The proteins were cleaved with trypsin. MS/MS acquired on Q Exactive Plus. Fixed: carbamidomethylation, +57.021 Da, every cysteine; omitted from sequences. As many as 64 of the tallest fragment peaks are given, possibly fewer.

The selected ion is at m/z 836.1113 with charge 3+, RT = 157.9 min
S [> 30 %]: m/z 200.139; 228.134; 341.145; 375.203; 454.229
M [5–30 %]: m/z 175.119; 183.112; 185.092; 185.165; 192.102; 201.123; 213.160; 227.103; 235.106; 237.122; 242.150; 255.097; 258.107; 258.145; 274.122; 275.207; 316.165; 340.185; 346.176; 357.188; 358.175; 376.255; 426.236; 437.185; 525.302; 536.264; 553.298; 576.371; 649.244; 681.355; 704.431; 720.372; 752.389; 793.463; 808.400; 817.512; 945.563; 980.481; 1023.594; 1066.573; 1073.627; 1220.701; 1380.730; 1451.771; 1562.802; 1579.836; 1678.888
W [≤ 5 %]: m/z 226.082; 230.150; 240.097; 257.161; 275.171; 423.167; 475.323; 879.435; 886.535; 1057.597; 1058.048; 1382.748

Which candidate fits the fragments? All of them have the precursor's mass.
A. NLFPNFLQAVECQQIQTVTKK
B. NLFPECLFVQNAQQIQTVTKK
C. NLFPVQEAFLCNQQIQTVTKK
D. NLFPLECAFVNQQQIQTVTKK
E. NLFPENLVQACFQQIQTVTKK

Answer: E
Matched b and y ions stand at 11 for A, 11 for B, 12 for C, 11 for D and 16 for E.

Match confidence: 0.99
Peak identities: 183.112: internal TV-H2O; 185.165: internal LV-CO; 200.139: a2; 201.123: internal TV; 213.160: internal LV; 227.103: internal PE; 228.134: b2; 230.150: internal TK; 242.150: internal QI; 275.207: y2; 341.145: internal PEN; 357.188: b3-H2O; 358.175: b3-NH3; 375.203: b3; 376.255: y3; 454.229: internal PENL; 475.323: y4; 553.298: internal PENLV; 576.371: y5; 681.355: internal PENLVQ; 704.431: y6; 817.512: y7; 945.563: y8; 1058.048: y18-NH3^2; 1066.573: y18^2; 1073.627: y9; 1220.701: y10; 1380.730: y11; 1451.771: y12; 1562.802: y13-NH3; 1579.836: y13; 1678.888: y14